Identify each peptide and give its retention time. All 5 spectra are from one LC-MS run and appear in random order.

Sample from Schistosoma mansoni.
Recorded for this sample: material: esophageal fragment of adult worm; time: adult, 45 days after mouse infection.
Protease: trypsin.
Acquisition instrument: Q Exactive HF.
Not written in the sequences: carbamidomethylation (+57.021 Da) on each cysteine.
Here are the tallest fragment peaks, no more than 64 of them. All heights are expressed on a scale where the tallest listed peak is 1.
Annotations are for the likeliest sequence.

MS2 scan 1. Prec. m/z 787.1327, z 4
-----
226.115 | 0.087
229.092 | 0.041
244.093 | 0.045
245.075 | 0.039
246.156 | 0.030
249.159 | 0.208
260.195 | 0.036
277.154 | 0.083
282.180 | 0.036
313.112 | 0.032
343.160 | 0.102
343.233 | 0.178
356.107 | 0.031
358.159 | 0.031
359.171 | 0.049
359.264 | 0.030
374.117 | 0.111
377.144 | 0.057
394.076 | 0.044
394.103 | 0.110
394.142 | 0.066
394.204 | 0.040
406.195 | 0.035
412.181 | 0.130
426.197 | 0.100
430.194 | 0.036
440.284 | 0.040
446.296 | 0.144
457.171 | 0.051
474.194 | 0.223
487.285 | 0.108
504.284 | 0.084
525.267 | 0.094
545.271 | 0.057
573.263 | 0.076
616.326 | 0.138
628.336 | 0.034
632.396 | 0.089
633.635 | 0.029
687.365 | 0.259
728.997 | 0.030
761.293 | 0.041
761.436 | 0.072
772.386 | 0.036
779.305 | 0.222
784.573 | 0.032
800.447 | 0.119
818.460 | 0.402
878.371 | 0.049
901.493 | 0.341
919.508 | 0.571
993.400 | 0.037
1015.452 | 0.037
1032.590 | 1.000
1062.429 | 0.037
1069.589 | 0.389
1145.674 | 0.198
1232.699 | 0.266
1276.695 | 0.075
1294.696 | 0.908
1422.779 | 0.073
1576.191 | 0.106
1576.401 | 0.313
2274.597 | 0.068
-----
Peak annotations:
249.159  a2
277.154  b2
343.233  y3
356.107  int(EDE-H2O)
358.159  int(IED)
359.171  int(PNF)
374.117  int(EDE)
377.144  int(NFD)
394.204  int(PQPA)
406.195  b3
474.194  int(PNFD)
487.285  y5
573.263  int(PNFDV)
616.326  y6
687.365  y7
761.293  b6-H2O
761.436  y15++
779.305  b6
800.447  y8
878.371  b7
901.493  y9
993.400  b8
1062.429  b9-H2O
1069.589  y11
1276.695  y13-H2O
1294.696  y13
1422.779  y14
Match: YIEDEEVDSAPNFDVKPQPATIAEGSPVK (confidence 99%)
Looks chimeric with: VDQSILTGESVSVIK (2+, m/z 787.93): y2 260.195, b3 343.160, y3 359.264, b4 430.194, y4 446.296, y6 632.396, y8 818.460, y9 919.508, y10 1032.590, y11 1145.674, y12 1232.699
RT (min): 56.2

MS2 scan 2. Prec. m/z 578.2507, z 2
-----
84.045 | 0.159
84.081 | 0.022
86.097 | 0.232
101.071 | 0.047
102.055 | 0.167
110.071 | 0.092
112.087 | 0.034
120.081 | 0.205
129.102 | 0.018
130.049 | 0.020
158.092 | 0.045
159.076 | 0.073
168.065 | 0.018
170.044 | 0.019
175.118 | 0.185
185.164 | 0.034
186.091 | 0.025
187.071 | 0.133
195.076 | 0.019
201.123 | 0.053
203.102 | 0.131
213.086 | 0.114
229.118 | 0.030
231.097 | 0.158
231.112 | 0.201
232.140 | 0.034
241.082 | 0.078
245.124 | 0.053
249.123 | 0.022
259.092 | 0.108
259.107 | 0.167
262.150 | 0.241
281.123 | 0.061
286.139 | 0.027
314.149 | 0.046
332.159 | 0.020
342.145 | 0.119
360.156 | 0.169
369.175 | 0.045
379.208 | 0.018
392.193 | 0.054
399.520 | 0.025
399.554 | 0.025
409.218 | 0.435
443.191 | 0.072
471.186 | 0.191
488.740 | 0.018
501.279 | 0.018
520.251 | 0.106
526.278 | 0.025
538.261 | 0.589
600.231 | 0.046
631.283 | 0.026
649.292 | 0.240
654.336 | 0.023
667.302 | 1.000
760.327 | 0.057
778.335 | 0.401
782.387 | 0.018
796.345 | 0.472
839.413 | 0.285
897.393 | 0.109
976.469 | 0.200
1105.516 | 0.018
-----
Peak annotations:
84.045  a1
101.071  imm(Q)
102.055  imm(E)
112.087  imm(R-NH3)
120.081  imm(F)
158.092  y1-NH3
175.118  y1
203.102  int(TE-CO)
213.086  int(TE-H2O)
231.097  int(TE)
231.112  a2
241.082  int(EE-H2O)
245.124  y2-NH3
249.123  int(FT)
259.092  int(EE)
259.107  b2
262.150  y2
332.159  a3
342.145  b3-H2O
360.156  b3
392.193  y3-NH3
409.218  y3
471.186  b4-H2O
520.251  y4-H2O
538.261  y4
600.231  b5-H2O
649.292  y5-H2O
667.302  y5
778.335  y6-H2O
796.345  y6
897.393  y7
Match: (pyro)-QFTEEEFSR (confidence 99%)
Looks chimeric with: GEVLDLQHGQQFFGR (3+, m/z 577.62): b2 187.071, y2 232.140, b3 286.139, y3 379.208, y4 526.278, y5 654.336, y6 782.387, y7 839.413, y8 976.469
RT (min): 57.9

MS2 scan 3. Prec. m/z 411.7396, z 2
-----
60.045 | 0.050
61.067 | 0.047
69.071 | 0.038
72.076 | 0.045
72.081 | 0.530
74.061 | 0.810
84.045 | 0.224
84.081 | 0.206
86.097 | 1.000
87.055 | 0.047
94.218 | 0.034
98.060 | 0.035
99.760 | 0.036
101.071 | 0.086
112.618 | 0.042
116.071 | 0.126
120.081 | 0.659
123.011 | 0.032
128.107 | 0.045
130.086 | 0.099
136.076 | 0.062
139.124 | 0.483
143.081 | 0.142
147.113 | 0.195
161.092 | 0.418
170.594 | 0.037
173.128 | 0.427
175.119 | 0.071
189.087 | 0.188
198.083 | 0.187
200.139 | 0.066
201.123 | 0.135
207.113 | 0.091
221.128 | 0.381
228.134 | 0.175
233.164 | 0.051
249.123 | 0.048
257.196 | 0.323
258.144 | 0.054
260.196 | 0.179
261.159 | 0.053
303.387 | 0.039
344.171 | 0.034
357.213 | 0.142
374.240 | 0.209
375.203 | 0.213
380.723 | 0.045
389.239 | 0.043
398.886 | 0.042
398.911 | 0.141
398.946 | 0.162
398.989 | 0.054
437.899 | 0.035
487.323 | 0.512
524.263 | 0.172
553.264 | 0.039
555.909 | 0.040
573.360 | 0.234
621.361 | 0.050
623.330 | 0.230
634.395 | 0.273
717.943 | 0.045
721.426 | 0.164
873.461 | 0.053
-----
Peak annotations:
60.045  imm(S)
74.061  a1
84.081  imm(K-NH3)
86.097  imm(L/I)
87.055  imm(N)
120.081  imm(F)
130.086  y1-NH3
147.113  y1
161.092  a2
189.087  b2
200.139  int(LN-CO)
228.134  int(LN)
233.164  int(FL-CO)
260.196  y2
261.159  int(FL)
357.213  y3-NH3
374.240  y3
375.203  int(FLN)
487.323  y4
634.395  y5
721.426  y6
Match: TSFLNLK (confidence 99%)
RT (min): 45.5

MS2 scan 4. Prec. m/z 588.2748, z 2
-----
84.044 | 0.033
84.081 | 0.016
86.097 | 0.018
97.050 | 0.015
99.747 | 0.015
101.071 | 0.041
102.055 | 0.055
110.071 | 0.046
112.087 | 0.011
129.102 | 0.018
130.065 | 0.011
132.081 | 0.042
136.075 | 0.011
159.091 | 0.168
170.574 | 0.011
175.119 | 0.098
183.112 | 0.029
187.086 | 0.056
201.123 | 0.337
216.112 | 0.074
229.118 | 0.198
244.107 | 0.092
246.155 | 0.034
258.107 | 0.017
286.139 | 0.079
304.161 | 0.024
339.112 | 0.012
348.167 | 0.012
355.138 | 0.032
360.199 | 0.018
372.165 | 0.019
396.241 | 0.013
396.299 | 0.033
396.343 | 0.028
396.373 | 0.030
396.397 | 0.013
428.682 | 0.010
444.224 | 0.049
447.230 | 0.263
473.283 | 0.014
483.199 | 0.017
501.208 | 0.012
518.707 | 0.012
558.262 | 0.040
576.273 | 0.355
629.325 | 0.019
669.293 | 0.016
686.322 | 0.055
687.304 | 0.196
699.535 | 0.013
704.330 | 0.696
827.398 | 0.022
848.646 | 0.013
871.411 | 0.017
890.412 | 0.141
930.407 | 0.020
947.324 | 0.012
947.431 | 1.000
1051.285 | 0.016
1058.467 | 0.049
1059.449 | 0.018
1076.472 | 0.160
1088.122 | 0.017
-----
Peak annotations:
84.044  imm(E-H2O)
101.071  imm(Q)
102.055  imm(E)
112.087  imm(R-NH3)
159.091  imm(W)
175.119  y1
201.123  a2
216.112  int(GW-CO)
229.118  b2
244.107  int(GW)
246.155  y2
258.107  int(QE)
286.139  b3
360.199  y3
372.165  int(GWQ)
447.230  y4
501.208  int(EGWQ)
558.262  y5-H2O
576.273  y5
686.322  y6-H2O
687.304  y6-NH3
704.330  y6
890.412  y7
947.431  y8
1058.467  y9-H2O
1059.449  y9-NH3
1076.472  y9
Match: VEGWQESNAR (confidence 99%)
RT (min): 28.5

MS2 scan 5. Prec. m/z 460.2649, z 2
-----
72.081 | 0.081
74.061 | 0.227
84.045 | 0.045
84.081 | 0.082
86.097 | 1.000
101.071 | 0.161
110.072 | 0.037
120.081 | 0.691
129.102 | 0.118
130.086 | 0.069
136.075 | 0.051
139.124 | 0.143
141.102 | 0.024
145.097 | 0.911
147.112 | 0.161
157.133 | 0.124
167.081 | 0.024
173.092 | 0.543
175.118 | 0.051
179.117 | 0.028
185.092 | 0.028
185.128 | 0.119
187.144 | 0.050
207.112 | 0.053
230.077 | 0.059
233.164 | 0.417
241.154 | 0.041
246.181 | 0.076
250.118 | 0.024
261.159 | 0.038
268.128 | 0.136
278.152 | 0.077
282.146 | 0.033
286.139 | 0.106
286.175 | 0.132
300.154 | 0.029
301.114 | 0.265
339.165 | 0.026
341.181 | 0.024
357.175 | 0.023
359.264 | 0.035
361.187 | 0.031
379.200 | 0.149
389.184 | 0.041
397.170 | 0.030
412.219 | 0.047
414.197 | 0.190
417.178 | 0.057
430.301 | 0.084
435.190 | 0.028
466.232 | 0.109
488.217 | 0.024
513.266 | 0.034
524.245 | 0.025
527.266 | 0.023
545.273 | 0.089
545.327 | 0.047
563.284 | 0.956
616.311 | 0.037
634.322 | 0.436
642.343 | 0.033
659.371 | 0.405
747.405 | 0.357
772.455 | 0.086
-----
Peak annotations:
72.081  imm(V)
84.081  imm(K-NH3)
86.097  imm(L/I)
120.081  imm(F)
129.102  y1-H2O
130.086  y1-NH3
147.112  y1
233.164  a2
246.181  y2
261.159  b2
300.154  int(DAL)
301.114  int(NDA)
359.264  y3
414.197  int(INDA)
430.301  y4
545.327  y5
642.343  y6-NH3
659.371  y6
772.455  y7
Match: FINDALVK (confidence 99%)
RT (min): 42.0